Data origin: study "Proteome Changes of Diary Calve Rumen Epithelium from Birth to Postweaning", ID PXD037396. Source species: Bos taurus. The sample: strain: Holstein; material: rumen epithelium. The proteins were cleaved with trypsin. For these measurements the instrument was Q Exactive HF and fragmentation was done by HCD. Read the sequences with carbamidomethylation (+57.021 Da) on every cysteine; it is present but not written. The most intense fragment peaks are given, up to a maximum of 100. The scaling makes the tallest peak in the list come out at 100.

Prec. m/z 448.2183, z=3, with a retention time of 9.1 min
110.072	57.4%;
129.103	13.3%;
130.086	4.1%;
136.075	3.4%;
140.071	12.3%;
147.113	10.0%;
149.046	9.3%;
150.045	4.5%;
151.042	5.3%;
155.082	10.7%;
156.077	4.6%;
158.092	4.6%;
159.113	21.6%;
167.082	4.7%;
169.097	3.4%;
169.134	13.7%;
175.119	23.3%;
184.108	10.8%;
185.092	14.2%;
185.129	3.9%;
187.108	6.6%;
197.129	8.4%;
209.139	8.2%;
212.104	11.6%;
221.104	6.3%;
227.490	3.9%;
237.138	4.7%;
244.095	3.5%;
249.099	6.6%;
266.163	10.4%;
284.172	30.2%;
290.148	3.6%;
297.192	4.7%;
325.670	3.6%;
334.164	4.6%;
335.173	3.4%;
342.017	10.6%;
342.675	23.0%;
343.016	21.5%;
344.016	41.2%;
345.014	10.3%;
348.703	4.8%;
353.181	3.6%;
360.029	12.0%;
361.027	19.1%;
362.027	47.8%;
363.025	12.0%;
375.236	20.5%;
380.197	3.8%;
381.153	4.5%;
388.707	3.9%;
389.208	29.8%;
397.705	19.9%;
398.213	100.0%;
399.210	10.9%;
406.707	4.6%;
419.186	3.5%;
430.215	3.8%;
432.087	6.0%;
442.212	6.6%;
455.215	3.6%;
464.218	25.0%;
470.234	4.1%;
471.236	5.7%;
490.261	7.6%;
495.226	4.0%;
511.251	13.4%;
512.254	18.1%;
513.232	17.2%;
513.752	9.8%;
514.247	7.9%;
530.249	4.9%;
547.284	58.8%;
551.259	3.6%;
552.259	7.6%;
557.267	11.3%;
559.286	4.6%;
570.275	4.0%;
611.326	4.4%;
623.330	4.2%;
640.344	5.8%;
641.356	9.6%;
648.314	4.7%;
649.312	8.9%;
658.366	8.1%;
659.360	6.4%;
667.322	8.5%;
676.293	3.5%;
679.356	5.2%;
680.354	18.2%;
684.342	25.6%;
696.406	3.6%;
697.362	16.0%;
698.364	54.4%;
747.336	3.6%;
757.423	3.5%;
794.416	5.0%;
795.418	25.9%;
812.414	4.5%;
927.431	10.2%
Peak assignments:
175.119,y1 +R
375.236,y3 +SL
490.261,y4 +D
547.284,y5 +G
684.342,y6 +H
342.675,y6^2+
406.707,y7^2+ +Q
927.431,y8 +D
464.218,y8^2+
513.752,y9^2+ +V
557.267,y10^2+ +S
158.092,y1-17
667.322,y6-17
334.164,y6-17^2+
455.215,y8-18^2+
212.104,b2-18
513.232,b5-18
442.212,p-18^3+
381.153,int DQH
110.072,Imm-H
Hits: {"QTSVDQHGDSLR": "firm"}
Modified residues: none
Elemental formula: C53H87N19O22
Mass error: +4.3 ppm
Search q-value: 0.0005
Protein: KRT4 protein (KRT4, A4IFP2)